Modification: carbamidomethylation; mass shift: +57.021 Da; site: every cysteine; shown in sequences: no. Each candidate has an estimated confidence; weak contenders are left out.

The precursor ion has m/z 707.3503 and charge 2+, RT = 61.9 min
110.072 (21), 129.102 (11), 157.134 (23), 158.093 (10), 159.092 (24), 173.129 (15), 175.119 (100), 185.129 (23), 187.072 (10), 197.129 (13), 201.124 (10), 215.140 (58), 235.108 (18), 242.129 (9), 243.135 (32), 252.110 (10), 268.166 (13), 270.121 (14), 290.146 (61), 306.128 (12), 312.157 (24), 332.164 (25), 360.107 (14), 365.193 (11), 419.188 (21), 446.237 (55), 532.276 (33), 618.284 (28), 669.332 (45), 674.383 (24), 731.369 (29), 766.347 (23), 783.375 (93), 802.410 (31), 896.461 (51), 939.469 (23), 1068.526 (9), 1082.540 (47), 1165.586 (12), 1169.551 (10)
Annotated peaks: 175.119 = y1 +R, 290.146 = y2 +D, 419.188 = y3 +E, 532.276 = y4 +L, 669.332 = y5 +H, 783.375 = y6 +N, 896.461 = y7 +L, 1082.540 = y8 +W, 185.129 = b2 +LA, 332.164 = b3 +M(ox), 158.093 = y1-17, 766.347 = y6-17, 268.166 = b3-64, 157.134 = a2, 215.140 = internal-LE-28, 243.135 = internal-LE, 252.110 = internal-NH, 365.193 = internal-LNH, 110.072 = Imm-H, 159.092 = Imm-W
Possible identities:
* LAM(ox)WLNHLEDR: 99%
Mods: oxidation on M3 | Bond coverage: 9 of 10 | From protein: Protein Smaug homolog 1 (SAMD4A, Q9UPU9) | Location: 143-153 | Species: Homo sapiens | Precursor neutral mass: 1412.686 Da

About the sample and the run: The analysed material came from Homo sapiens. Fragmented by HCD.